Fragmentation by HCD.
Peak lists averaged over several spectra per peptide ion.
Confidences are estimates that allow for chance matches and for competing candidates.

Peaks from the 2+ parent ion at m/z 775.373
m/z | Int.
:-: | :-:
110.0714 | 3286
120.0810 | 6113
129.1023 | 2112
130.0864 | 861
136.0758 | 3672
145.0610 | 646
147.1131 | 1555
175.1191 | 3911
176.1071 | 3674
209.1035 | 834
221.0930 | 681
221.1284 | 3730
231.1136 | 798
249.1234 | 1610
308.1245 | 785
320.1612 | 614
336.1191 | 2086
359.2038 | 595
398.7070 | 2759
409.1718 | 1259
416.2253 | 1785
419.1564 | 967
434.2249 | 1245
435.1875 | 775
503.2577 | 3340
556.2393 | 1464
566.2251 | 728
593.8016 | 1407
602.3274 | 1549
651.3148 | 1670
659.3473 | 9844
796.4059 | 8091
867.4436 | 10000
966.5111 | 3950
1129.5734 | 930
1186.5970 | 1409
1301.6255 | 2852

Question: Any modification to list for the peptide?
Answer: Yes. What should be reported: deamidation on N3.

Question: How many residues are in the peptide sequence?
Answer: Number of residues: 15.

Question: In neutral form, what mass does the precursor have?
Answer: Taking the proton mass 1.00728 off the m/z and then multiplying by 2 gives 1548.731 Da.

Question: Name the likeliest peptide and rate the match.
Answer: FTN(deam)GYVAHGVSGPSR (near certain)

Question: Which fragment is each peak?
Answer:
110.0714 immonium H
120.0810 immonium F
136.0758 immonium Y
145.0610 internal-SG
175.1191 y1
209.1035 internal-AH
221.0930 internal-GY
221.1284 a2
231.1136 b2-H2O
249.1234 b2
320.1612 internal-GYV
336.1191 internal-N(deam)GY
359.2038 y3
398.7070 y8++
416.2253 y4
434.2249 y9++
435.1875 internal-N(deam)GYV
503.2577 y5
566.2251 b5-H2O
593.8016 y12++
602.3274 y6
651.3148 y13++
659.3473 y7
796.4059 y8
867.4436 y9
966.5111 y10
1129.5734 y11
1186.5970 y12
1301.6255 y13